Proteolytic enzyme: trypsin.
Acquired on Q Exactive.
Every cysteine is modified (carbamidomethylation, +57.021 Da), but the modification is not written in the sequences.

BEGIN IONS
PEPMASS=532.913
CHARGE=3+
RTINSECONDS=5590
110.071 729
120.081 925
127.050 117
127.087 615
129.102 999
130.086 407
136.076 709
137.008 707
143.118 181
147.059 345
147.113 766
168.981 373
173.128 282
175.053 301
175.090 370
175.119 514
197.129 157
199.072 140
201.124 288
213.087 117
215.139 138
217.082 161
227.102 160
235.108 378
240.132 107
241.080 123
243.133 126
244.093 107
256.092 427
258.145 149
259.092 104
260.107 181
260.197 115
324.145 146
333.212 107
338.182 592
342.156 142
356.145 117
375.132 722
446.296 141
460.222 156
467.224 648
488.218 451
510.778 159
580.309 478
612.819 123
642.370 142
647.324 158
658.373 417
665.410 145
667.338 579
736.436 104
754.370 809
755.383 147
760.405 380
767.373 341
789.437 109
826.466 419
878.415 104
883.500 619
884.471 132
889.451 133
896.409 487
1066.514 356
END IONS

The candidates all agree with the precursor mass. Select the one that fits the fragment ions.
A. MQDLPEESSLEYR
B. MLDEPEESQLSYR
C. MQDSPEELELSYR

The answer is A. b and y ions matched to peaks: 9 for A, 2 for B and 5 for C.

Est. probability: 99%
Fragment ions:
754.370: y(6)+
375.132: b(3)+
136.076: imm(Y)
467.224: y(3)+
338.182: y(2)+
667.338: y(5)+
175.119: y(1)+
580.309: y(4)+
488.218: b(4)+
260.107: b(2)+
460.222: a(4)+
356.145: int. PEE
Probably co-isolated: GSEVGFHGPAPDISVK, 3+, precursor 532.94. Ions: y(1)+ 147.113, y(3)+ 333.212, y(4)+ 446.296, y(6)+ 658.373, y(8)+ 826.466